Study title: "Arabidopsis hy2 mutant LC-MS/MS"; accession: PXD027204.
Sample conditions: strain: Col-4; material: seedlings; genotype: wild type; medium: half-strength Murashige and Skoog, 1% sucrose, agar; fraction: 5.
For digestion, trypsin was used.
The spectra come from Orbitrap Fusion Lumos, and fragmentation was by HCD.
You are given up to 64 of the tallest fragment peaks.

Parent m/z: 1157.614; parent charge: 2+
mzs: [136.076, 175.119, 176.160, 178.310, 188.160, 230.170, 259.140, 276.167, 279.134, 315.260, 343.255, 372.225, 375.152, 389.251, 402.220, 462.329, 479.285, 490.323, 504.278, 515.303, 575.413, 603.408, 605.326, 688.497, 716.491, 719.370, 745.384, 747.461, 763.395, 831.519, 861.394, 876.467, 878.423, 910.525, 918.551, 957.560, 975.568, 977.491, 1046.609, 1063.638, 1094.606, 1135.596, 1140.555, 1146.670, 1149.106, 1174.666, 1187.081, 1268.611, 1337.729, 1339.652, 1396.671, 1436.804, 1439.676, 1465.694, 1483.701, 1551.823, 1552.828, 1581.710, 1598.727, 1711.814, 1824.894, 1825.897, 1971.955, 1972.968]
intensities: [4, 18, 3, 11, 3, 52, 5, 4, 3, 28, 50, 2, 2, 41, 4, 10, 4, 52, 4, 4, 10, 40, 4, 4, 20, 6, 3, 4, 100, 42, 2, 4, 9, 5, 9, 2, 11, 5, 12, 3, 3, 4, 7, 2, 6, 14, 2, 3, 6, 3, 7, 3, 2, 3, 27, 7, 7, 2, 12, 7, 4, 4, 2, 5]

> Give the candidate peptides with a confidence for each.
1. [TMT6plex]-LFLLDSGAQYVDGTTDITR (0.99)

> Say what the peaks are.
mz,ion
175.119,y1+
276.167,y2+
389.251,y3+
504.278,y4+
605.326,y5+
763.395,y7+
878.423,y8+
977.491,y9+
1140.555,y10+
1268.611,y11+
1339.652,y12+
1396.671,y13+
1483.701,y14+
1598.727,y15+
1711.814,y16+
1824.894,y17+
1971.955,y18+
343.255,b1+
490.323,b2+
603.408,b3+
716.491,b4+
831.519,b5+
918.551,b6+
975.568,b7+
1046.609,b8+
1174.666,b9+
1337.729,b10+
1436.804,b11+
1551.823,b12+
259.140,y2-NH3+
372.225,y3-NH3+
745.384,y7-H2O+
861.394,y8-NH3+
1465.694,y14-H2O+
1581.710,y15-NH3+
957.560,b7-H2O+
315.260,a1+
462.329,a2+
575.413,a3+
688.497,a4+
1146.670,a9+
1149.106,precursor-NH3++
375.152,internal DGTT
136.076,immonium Y
230.170,cleaved tag
1552.828,b12+ M+1
1825.897,y17+ M+1
1972.968,y18+ M+1

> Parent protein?
Aminopeptidase P2 (APP2, Q8RY11), residues 502 to 520 (other genes whose proteins hold it: 4).

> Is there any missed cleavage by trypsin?
No, none.

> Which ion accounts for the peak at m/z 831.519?
m/z 831.519 is b5+: the first 5 residues (LFLLD), charge 1+.